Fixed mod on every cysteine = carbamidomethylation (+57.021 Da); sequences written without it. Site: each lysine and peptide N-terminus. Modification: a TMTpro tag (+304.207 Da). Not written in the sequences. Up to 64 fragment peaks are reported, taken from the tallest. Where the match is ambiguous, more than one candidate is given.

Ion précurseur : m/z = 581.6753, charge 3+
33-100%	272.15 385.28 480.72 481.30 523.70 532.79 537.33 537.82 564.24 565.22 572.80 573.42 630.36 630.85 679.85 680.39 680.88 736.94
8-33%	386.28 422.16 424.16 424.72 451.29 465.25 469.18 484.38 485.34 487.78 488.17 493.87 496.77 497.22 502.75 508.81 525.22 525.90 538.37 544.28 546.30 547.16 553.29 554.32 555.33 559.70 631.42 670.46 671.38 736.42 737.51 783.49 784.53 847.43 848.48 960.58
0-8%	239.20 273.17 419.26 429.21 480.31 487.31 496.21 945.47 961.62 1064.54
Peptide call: VAADWLLDAVLPR (confidence 0.90)
Calculated mass: 1742.0051 Da | Share of listed intensity explained: 28% | Backbone bonds with an ion: 7 of 12 | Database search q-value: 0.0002 | Measured neutral mass: 1742.004 Da
What each peak is:
y3	385.28
b6^2	480.72
b10^2	679.85
y2	272.15
b7^2	537.82
b9^2	630.36
y6 or y12^2	670.46
b11^2	736.42
y4	484.38
y3 13C	386.28
y7	783.49
b3	546.30
b5	847.43
b6	960.58
y9-18	1064.54

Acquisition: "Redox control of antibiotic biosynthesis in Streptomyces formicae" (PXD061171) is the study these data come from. In terms of species, the sample is from Streptomyces formicae. Cleavage enzyme: trypsin. For these measurements the instrument was Orbitrap Eclipse and fragmentation was done by CID. Low-resolution MS/MS; allow 0.5 m/z on fragment masses.